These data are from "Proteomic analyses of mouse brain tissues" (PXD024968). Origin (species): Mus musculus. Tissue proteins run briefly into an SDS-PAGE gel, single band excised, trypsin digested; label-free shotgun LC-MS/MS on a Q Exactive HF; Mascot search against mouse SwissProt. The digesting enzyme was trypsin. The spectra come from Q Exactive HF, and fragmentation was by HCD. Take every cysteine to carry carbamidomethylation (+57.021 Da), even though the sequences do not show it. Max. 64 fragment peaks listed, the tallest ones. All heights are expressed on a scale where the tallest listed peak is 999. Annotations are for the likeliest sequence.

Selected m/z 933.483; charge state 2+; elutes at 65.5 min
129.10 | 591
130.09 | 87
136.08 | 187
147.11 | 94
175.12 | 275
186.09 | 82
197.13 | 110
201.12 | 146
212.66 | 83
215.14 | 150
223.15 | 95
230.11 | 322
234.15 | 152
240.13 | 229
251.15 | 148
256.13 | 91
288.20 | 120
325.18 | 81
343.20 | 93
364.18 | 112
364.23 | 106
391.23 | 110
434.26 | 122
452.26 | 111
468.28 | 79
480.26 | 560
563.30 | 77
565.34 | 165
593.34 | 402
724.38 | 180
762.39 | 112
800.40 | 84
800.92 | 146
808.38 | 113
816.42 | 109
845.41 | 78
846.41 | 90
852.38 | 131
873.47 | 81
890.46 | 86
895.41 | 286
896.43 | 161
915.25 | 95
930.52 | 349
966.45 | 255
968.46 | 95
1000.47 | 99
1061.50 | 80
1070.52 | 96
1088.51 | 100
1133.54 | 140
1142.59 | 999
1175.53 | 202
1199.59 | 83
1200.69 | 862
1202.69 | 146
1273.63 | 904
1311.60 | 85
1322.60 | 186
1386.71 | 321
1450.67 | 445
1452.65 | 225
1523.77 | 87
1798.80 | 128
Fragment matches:
175.12  y1
930.52  y8
1142.59  y10
1273.63  y11
1386.71  y12
1523.77  y13
762.39  y13²⁺
230.11  b2
343.20  b3
480.26  b4
593.34  b5
724.38  b6
325.18  b3-H2O
452.26  a4
565.34  a5
Match: TQIHIMPDTPEIMLAR
Confidence in the match: very likely
Calculated monoisotopic mass: 1864.9539 Da
Protein match: Nebulin (Neb, A0A571BF58)
Measured neutral mass: 1864.951 Da
Residues the ladder does not order: T1-Q2, P7-D8, T9-A15